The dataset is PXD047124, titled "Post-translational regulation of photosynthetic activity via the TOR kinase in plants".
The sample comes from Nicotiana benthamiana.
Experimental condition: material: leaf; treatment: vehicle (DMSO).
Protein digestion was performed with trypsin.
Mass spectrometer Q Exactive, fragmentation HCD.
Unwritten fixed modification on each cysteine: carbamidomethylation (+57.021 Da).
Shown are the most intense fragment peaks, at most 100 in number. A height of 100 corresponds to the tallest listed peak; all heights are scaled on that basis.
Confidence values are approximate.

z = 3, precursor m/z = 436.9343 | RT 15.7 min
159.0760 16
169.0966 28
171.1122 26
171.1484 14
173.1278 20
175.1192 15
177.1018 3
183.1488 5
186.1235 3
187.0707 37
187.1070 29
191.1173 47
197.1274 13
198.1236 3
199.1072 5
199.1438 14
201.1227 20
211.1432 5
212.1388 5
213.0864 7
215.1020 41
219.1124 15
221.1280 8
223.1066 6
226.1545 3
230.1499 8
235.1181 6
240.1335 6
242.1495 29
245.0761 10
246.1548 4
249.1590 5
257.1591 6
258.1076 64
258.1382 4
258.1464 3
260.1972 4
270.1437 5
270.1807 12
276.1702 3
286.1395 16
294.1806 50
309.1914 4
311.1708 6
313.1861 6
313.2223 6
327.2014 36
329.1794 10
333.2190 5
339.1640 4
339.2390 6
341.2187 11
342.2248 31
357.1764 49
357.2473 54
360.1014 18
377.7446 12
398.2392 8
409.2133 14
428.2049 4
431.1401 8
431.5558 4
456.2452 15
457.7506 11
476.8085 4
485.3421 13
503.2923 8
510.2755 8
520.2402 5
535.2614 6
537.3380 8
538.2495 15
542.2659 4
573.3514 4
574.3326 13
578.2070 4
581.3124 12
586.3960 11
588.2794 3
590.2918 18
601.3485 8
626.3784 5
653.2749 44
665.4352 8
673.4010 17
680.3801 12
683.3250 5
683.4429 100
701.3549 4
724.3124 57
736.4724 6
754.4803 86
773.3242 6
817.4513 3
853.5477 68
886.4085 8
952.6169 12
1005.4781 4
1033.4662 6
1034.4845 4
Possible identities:
- VDAAVVAPTKPLK - confident
Elemental formula: C60H105N15O17 | Error: -0.2 ppm | Explained intensity: 50% | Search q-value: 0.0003 | Measured neutral mass: 1307.781 Da
Explained peaks: 187.1070 a2, 215.1020 b2, 242.1495 AAV internal, 258.1076 DAA internal, 258.1464 a3, 260.1972 y2, 270.1437 APT internal, 270.1807 AVV internal, 286.1395 b3, 309.1914 PTK-H2O internal, 327.2014 PTK internal, 329.1794 a4, 333.2190 y6-H2O^2+, 339.1640 b4-H2O, 339.2390 y3-H2O, 341.2187 AAVV internal, 342.2248 y6^2+, 357.1764 b4, 357.2473 y3, 377.7446 y7^2+, 398.2392 APTK internal, 456.2452 b5, 476.8085 y9^2+, 485.3421 y4, 537.3380 PTKPL internal, 586.3960 y5, 665.4352 y6-H2O, 683.4429 y6, 736.4724 y7-H2O, 754.4803 y7, 853.5477 y8, 952.6169 y9